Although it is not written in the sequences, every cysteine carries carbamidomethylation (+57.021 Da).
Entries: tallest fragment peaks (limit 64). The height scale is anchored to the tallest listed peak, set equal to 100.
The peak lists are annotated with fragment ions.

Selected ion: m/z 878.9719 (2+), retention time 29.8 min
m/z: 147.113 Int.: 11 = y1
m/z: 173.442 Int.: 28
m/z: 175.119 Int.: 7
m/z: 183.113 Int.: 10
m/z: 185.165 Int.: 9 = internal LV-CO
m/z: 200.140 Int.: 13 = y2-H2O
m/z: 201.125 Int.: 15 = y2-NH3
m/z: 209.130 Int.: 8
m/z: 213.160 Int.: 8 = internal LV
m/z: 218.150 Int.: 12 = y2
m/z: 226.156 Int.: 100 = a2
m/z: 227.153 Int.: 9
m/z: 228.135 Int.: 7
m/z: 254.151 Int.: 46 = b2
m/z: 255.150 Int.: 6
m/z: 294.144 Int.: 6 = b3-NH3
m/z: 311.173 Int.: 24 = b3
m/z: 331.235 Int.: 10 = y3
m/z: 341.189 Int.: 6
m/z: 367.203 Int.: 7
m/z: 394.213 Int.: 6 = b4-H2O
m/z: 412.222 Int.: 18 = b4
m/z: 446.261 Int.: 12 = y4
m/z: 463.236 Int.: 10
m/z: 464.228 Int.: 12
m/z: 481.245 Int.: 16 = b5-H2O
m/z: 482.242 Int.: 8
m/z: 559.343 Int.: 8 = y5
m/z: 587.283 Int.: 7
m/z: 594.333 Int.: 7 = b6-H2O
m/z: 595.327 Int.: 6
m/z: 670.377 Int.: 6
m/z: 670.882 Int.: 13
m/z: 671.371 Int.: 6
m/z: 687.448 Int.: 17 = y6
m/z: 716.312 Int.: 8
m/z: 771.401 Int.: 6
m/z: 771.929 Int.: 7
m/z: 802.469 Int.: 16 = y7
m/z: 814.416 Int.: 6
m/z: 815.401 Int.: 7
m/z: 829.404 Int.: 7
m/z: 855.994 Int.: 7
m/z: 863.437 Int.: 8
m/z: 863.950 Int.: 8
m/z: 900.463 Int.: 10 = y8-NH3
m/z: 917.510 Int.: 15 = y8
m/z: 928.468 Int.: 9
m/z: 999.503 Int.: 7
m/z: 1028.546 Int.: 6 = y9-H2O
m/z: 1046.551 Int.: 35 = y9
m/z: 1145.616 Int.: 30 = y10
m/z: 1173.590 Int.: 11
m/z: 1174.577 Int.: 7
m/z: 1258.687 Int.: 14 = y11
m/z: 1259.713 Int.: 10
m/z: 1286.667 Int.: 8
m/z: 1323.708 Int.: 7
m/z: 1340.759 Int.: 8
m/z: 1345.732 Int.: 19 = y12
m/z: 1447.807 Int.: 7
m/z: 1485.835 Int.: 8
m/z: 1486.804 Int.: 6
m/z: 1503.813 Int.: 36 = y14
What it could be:
  (+26)-NIGTSLVEDDKLDLAK | fairly confident
Theoretical neutral mass: 1755.9254 Da
Precursor mass error: +2.2 ppm
Cleavages seen: 14 of 15
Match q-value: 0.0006
Protein's organism: Fusobacterium nucleatum

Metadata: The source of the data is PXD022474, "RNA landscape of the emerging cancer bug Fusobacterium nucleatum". The sample material stems from Fusobacterium nucleatum subsp. nucleatum ATCC 23726. Experimental condition: strain: ATCC 23726. The digest was prepared with trypsin. Note that the data were acquired on Orbitrap Fusion with HCD fragmentation.